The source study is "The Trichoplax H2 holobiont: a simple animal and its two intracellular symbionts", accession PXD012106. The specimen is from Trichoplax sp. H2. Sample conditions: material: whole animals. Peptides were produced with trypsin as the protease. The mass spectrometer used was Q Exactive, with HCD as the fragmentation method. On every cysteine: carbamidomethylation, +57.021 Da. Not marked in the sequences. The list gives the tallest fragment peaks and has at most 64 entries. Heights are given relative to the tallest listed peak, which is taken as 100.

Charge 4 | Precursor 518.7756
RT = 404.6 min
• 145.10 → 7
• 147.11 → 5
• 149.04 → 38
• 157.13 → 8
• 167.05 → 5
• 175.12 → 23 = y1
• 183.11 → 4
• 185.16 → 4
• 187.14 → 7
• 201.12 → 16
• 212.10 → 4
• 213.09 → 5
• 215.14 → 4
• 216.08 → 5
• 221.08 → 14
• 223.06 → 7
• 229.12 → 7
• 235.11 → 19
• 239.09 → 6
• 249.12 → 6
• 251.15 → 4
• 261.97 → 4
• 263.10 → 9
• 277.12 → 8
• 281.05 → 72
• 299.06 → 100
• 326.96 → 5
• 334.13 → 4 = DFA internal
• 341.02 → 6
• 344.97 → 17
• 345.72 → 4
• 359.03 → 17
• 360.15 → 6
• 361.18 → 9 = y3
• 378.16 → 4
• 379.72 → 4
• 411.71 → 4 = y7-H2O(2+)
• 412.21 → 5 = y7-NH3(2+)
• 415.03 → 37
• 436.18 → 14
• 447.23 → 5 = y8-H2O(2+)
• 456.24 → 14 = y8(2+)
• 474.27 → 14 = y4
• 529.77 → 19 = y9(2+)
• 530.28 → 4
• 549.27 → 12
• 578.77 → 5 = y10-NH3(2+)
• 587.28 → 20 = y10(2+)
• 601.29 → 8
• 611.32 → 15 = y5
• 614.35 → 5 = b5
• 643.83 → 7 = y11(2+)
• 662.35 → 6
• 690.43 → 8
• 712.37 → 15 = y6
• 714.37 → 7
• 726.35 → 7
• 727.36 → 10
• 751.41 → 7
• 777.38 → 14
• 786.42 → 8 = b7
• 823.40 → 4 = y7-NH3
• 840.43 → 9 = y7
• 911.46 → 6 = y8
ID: KKDIETALDFAQTHLADR
Assignment confidence: 99%
Error: +1.7 ppm
Intensity explained: 25%
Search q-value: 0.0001
Neutral mass: 2071.073 Da